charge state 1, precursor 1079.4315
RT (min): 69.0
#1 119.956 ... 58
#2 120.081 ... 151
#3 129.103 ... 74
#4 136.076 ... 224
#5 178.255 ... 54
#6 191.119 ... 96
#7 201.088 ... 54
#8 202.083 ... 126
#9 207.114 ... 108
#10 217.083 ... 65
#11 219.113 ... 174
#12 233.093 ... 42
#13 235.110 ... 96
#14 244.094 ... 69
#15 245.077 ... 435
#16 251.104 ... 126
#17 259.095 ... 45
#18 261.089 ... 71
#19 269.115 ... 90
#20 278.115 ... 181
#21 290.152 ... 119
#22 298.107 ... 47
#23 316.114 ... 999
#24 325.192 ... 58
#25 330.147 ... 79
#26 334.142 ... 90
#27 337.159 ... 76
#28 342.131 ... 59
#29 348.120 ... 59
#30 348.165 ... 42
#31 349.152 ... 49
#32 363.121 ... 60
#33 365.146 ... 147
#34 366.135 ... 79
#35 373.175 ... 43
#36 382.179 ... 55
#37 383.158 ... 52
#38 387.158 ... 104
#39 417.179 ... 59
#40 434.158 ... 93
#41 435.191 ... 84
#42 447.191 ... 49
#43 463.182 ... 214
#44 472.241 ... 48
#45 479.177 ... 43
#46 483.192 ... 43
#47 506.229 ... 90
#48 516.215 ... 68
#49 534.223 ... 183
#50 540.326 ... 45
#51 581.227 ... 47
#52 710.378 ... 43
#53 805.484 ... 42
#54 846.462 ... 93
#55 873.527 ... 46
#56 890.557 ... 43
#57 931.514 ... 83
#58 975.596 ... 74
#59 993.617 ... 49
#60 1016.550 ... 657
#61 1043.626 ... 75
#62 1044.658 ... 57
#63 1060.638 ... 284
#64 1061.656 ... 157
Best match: DEAFAYNSY - 99%
Molecular formula: C49H62N10O18; Matched intensity: 43%; Bond coverage: 6 of 8; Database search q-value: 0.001; Taxon: Homo sapiens; Precursor neutral mass: 1078.424 Da
Fragment ions:
y2: 269.115
y3: 383.158
b2: 245.077
b3: 316.114
b4: 463.182
b5: 534.223
y2-H2O: 251.104
y3-H2O: 365.146
b5-H2O: 516.215
a2: 217.083
a4: 435.191
a5: 506.229
int AFA: 290.152
int AYN: 349.152
int FAY: 382.179
imm F: 120.081
imm Y: 136.076

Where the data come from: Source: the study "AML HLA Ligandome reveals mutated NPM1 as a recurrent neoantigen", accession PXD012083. Taxonomy: Homo sapiens. The peptides were measured without protease digestion. Dissociation method: HCD.